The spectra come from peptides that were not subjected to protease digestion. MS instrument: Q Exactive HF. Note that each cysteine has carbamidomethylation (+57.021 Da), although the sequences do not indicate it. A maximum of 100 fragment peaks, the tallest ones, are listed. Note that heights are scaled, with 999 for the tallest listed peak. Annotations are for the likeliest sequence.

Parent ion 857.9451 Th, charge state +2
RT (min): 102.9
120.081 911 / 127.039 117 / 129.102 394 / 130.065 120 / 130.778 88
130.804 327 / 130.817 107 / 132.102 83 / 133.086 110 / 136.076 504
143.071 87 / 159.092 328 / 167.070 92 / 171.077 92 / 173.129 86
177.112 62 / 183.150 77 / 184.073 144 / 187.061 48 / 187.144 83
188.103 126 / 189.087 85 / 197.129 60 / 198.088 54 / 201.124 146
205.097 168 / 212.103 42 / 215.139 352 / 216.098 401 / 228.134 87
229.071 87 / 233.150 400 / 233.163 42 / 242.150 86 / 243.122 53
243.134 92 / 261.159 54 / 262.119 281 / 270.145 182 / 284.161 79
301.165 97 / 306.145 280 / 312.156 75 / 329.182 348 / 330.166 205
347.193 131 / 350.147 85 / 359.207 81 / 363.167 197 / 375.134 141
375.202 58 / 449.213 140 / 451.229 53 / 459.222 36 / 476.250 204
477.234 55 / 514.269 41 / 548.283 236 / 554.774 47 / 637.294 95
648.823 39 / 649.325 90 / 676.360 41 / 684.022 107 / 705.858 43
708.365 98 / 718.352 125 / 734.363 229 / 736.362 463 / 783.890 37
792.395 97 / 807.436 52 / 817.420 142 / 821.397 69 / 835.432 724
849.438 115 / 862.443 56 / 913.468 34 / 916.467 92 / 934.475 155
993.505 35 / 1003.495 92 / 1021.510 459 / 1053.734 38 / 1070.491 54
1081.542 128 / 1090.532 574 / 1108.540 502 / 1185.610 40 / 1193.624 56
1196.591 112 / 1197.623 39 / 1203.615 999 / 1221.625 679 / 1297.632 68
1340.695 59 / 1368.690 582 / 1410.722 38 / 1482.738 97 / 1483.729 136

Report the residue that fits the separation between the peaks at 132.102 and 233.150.
The step is 101.048; threonine (T) has residue mass 101.048 and matches it.

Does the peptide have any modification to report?
No, none to report.

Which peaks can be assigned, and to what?
132.102 [y1 +L] | 233.150 [y2 +T] | 347.193 [y3 +N] | 189.087 [b2 +TS] | 637.294 [b6] | 736.362 [b7 +V] | 835.432 [b8 +V] | 1021.510 [b9 +W] | 1108.540 [b10 +S] | 554.774 [b10^2] | 1221.625 [b11 +L] | 1368.690 [b12 +F] | 1482.738 [b13 +N] | 792.395 [b14^2 +T] | 215.139 [y2-H2O] | 329.182 [y3-H2O] | 330.166 [y3-NH3] | 476.250 [y4-H2O] | 477.234 [y4-NH3] | 676.360 [y6-H2O] | 862.443 [y7-H2O] | 705.858 [y12-NH3^2] | 171.077 [b2-H2O] | 270.145 [b3-H2O] | 718.352 [b7-H2O] | 817.420 [b8-H2O] | 1003.495 [b9-H2O] | 1090.532 [b10-H2O] | 1203.615 [b11-H2O] | 783.890 [b14-NH3^2] | 708.365 [a7] | 807.436 [a8] | 1193.624 [a11] | 1340.695 [a12] | 849.438 [prec-NH3^2] | 173.129 [internal SL-CO] | 188.103 [internal NT-CO] | 197.129 [internal VP] | 198.088 [internal NT-H2O] | 201.124 [internal SL] | 216.098 [internal NT] | 233.163 [internal LF-CO] | 261.159 [internal LF] | 262.119 [internal FN] | 284.161 [internal SVP] | 312.156 [internal VPD] | 350.147 [internal PDH] | 363.167 [internal FNT] | 375.202 [internal LFN] | 449.213 [internal VPDH] | 451.229 [internal DHVV] | 548.283 [internal PDHVV] | 734.363 [internal PDHVVW] | 120.081 [immonium F] | 159.092 [immonium W] | 1483.729 [b13 13C]

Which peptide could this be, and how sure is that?
TSVPDHVVWSLFNTL (confident)

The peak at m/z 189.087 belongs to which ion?
Assignment for m/z 189.087: b2, i.e. the first 2 residues (TS), charge 1+.

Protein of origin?
Interferon-induced transmembrane protein 2 (IFITM2, Q01629), residues 51 to 65 (shared; other genes: 2).

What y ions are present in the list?
y1, y2 and y3.

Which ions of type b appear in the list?
b2, b6, b7, b8, b9, b10, b11, b12, b13 and b14.